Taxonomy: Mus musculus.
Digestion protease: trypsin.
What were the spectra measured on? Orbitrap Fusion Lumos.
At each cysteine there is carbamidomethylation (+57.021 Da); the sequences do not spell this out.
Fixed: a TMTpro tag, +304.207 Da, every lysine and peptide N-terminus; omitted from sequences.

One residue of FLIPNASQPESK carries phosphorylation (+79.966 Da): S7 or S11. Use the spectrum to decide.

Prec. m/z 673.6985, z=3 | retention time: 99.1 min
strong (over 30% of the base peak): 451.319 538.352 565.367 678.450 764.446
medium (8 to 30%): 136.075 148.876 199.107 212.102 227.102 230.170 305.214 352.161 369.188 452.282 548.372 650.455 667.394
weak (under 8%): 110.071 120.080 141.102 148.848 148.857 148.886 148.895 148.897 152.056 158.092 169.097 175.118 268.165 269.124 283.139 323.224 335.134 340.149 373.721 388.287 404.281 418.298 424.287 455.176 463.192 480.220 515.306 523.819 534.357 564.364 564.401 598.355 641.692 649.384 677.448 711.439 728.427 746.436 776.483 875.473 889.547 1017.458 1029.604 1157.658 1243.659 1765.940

The ions y2 at 538.352, y3 at 667.394 and y4 at 764.446 fit S7 and not S11. The site of modification is S7; the peptide is FLIPNAS(ph)QPESK.

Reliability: 99%
Annotation: b3 678.450; y4 764.446; b2 565.367; y2 538.352; y1 451.319; b1 452.282; y3 667.394; whole tag 305.214; internal PE-CO 199.107; internal PN 212.102; a3 650.455; internal PE 227.102; immonium F 120.080; y9-H3PO4 1243.659; internal PNA 283.139; b5 889.547; y5-NH3 875.473; y3-H2O 649.384; y4-H2O^2+ 373.721; a1 424.287; b7-H3PO4 1029.604; y4-H2O 746.436; b8-H3PO4 1157.658